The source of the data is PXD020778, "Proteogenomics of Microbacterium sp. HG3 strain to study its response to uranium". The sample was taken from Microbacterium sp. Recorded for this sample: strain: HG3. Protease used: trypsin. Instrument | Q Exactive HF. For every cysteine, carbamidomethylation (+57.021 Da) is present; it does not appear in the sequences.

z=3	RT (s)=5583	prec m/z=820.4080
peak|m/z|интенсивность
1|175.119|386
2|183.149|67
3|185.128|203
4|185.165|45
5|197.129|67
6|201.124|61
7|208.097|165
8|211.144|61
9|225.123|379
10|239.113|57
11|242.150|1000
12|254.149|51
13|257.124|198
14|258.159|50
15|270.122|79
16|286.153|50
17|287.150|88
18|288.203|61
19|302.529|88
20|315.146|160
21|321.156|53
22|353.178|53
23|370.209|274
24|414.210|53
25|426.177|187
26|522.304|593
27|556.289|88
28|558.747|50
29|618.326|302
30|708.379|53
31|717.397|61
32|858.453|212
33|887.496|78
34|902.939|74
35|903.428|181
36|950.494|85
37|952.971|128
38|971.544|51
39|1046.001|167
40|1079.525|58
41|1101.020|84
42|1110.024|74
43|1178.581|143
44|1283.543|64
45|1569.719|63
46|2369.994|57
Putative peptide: IQQWVGYDFTRDELADALYR
Certainty: 0.90
Mods: none; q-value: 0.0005; Precursor neutral mass: 2458.202 Da; Residues whose order the peaks leave open: I1-Q2, V5-D12, E13-D16, A17-Y19
Peak labels:
y1: 175.119
y4: 522.304
y8: 950.494
b2: 242.150
b3: 370.209
b4: 556.289
y2-17: 321.156
y18-17(2+): 1101.020
b2-17: 225.123
b15-17(2+): 903.428
LA internal: 185.128
QQ internal: 257.124
TR internal: 258.159
WV internal: 286.153
QW-28 internal: 287.150
QW internal: 315.146